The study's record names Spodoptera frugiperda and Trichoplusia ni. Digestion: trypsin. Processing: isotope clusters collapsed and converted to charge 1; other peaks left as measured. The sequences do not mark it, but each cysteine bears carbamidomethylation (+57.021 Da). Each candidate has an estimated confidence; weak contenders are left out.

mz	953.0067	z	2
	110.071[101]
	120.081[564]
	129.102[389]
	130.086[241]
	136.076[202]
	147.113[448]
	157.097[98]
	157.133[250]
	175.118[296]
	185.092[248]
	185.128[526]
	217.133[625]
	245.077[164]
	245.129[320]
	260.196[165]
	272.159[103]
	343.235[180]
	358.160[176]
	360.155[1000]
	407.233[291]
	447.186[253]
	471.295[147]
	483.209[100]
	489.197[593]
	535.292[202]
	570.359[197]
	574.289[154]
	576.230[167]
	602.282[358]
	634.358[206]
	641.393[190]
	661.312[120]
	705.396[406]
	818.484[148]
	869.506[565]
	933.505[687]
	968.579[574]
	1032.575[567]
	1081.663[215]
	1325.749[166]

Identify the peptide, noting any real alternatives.
LASPFDELVDLAVQM[Oxidation]IK
Match probability: 99%

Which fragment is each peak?
120.081,immonium F
129.102,y1-18
130.086,y1-17
147.113,y1
157.133,a2
185.128,b2
260.196,y2
272.159,b3
343.235,y3-64
358.160,int(DEL)
360.155,int(PFD)
407.233,y3
447.186,int(SPFD)
471.295,y4-64
489.197,int(PFDE)
535.292,y4
570.359,y5-64
602.282,int(PFDEL)
634.358,y5
705.396,y6
818.484,y7
869.506,y8-64
933.505,y8
968.579,y9-64
1032.575,y9
1081.663,y10-64

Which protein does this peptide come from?
Protein disulfide-isomerase A6 homolog (LOC118268073, A0A9R0EJ32, Spodoptera frugiperda), residues 245 to 261; it is shared, with other genes numbering 2.